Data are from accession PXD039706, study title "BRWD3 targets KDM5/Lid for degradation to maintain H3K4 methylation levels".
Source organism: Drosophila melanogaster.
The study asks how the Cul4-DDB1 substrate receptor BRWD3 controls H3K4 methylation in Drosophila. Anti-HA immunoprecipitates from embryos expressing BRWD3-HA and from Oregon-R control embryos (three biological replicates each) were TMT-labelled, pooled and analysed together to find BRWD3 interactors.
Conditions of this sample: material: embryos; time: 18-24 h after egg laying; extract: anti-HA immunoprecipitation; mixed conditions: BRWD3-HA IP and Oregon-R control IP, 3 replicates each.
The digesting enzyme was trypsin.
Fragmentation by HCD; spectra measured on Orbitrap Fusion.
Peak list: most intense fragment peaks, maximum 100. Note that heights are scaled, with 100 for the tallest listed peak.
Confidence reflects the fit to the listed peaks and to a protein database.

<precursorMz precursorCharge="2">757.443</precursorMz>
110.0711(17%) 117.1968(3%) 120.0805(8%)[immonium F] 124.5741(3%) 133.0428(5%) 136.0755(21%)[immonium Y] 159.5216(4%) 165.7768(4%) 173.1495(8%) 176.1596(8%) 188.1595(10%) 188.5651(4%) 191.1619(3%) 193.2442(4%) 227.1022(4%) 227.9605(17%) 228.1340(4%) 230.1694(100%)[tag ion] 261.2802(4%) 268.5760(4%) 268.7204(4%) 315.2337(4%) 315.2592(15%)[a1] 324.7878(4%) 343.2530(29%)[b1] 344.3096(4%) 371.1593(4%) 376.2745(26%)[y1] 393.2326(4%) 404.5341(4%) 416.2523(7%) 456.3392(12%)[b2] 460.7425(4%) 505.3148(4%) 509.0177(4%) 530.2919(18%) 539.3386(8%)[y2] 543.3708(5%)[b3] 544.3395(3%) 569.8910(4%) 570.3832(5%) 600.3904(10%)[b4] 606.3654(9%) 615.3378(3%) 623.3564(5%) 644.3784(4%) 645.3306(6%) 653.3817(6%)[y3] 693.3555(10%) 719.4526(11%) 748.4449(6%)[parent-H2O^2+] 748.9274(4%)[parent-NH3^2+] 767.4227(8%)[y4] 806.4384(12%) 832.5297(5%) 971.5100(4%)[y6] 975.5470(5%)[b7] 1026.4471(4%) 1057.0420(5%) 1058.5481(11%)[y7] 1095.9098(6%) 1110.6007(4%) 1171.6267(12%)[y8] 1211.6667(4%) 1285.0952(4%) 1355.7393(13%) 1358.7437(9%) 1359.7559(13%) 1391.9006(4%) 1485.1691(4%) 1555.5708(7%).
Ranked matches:
- [TMT6plex]-LISGFNNYK[TMT6plex]: firm, 99%
Modified residues: a TMT 6/10/11-plex tag on the N-terminus and a TMT 6/10/11-plex tag on K9 | Formula: C65[13C]8H114N14[15N]2O18 | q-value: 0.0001 | Order not shown by the fragments: none